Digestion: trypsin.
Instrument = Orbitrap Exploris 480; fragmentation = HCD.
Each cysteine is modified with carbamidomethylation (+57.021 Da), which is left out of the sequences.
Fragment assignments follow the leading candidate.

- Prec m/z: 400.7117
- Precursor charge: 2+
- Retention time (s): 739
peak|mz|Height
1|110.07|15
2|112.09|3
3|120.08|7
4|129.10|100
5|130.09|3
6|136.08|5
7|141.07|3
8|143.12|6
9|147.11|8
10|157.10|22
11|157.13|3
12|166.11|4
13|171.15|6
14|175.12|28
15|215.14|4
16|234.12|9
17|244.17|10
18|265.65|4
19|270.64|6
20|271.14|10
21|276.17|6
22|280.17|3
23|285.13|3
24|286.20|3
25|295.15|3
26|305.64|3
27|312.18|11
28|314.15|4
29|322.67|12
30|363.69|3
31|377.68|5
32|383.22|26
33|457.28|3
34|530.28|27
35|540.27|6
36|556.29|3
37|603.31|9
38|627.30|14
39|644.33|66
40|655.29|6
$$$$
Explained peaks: 175.12 -> y1 +R, 312.18 -> y2 +H, 383.22 -> y3 +A, 530.28 -> y4 +F, 265.65 -> y4++, 644.33 -> y5 +N, 322.67 -> y5++, 157.10 -> b2 +GV, 271.14 -> b3 +N, 295.15 -> y2-NH3, 627.30 -> y5-NH3, 314.15 -> y5-NH3++, 363.69 -> y6-NH3++, 129.10 -> a2, 110.07 -> immonium H, 112.09 -> immonium R-NH3, 120.08 -> immonium F
Proposed peptides:
* GVNFAHR (99%)
PTMs: none | Formula: C35H53N13O9 | Calculated mass: 799.4089 Da | Cleavages seen: 5 of 6 | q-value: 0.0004 | Neutral mass: 799.409 Da